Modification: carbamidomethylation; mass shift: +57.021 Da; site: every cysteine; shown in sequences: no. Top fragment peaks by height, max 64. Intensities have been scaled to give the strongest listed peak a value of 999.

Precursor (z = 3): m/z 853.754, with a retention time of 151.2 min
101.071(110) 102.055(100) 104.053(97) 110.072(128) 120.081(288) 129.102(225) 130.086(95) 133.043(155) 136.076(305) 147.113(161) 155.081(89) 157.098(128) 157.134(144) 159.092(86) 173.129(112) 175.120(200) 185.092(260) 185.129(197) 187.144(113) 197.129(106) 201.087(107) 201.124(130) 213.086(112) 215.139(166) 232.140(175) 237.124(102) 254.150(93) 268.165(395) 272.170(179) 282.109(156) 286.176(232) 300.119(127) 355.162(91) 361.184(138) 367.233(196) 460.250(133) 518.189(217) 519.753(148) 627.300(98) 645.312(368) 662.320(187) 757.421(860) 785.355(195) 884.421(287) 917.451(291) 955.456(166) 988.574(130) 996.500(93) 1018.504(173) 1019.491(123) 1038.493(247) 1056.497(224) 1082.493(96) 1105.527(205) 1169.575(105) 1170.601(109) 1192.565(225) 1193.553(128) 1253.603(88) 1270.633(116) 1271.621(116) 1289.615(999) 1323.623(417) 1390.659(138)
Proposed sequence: DPSMSPLGVATLTPSSTCPSLVEGR [firm]
Modified residues: only the fixed ones | Formula: C107H179N29O39S2 | Theoretical neutral mass: 2558.2356 Da | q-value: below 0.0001 | Source protein: Kinesin-like protein KIF1A (KIF1A, Q12756) | Residues: 1491-1515 | Precursor neutral mass: 2558.240 Da | Order taken from the database: D1-P2, M4-S5, P6-G8, P19-L21
Assignments:
immonium E: 102.055
immonium M: 104.053
internal GV-CO: 129.102
immonium C(cam): 133.043
internal GV: 157.098
internal SL-CO: 173.129
y1: 175.120
a2: 185.092
internal TL-CO: 187.144
internal TL-H2O: 197.129
internal SL: 201.124
b2: 213.086
internal TL: 215.139
y2: 232.140
internal PLG: 268.165
b3-H2O: 282.109
internal ATL: 286.176
b3: 300.119
y3: 361.184
internal PLGV: 367.233
y4: 460.250
b5: 518.189
y12²⁺: 645.312
y7: 757.421
b8: 785.355
b9: 884.421
y8: 917.451
b10: 955.456
y9: 1018.504
b11-H2O: 1038.493
b11: 1056.497
y10: 1105.527
b12: 1169.575
y11: 1192.565
b13: 1270.633
y12-H2O: 1271.621
y12: 1289.615
y13: 1390.659

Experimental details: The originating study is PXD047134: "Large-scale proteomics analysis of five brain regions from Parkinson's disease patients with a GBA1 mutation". Sample species: Homo sapiens. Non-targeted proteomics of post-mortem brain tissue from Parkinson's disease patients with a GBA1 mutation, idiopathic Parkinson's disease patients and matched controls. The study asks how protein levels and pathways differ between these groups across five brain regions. Recorded for this sample: material: brain tissue; clinical group: idiopathic Parkinson's disease. Digestion was done with trypsin. The peptide ions were fragmented by HCD; the mass spectrometer was Q Exactive HF.